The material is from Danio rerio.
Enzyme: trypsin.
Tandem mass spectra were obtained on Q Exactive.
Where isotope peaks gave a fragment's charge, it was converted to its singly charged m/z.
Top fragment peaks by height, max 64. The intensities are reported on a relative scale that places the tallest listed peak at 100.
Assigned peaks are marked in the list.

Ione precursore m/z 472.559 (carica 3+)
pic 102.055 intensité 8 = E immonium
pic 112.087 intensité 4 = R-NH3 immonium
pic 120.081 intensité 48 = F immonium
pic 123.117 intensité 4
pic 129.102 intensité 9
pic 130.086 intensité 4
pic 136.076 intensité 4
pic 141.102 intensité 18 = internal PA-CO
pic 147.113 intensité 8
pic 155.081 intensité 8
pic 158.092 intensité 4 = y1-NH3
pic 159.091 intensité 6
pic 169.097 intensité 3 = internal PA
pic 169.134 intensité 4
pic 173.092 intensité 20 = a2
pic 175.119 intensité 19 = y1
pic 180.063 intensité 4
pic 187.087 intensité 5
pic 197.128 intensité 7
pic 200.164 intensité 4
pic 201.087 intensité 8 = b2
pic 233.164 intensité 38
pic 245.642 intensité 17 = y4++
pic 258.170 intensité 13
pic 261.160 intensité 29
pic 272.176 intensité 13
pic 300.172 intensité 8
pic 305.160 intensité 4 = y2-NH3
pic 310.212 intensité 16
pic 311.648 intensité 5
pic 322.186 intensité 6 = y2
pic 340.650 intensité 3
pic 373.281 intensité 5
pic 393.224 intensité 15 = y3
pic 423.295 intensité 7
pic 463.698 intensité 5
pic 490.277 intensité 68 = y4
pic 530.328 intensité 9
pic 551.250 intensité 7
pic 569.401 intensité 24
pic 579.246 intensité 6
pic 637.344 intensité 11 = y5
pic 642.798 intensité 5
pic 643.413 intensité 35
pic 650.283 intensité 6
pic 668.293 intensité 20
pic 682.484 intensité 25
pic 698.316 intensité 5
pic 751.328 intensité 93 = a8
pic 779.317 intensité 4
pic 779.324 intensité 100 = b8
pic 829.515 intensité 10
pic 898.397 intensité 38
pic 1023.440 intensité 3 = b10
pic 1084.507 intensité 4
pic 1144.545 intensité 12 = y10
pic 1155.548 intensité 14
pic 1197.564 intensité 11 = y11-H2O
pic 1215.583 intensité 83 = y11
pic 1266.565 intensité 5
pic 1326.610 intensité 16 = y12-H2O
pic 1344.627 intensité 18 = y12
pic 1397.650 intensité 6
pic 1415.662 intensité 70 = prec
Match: AEAGLLGEFPAFR with a calcium ion in place of two protons (+37.947 Da) (unlocalised)
Estimated probability: 0.90
Other candidates: -
Organism: Danio rerio | Observed mass: 1414.655 Da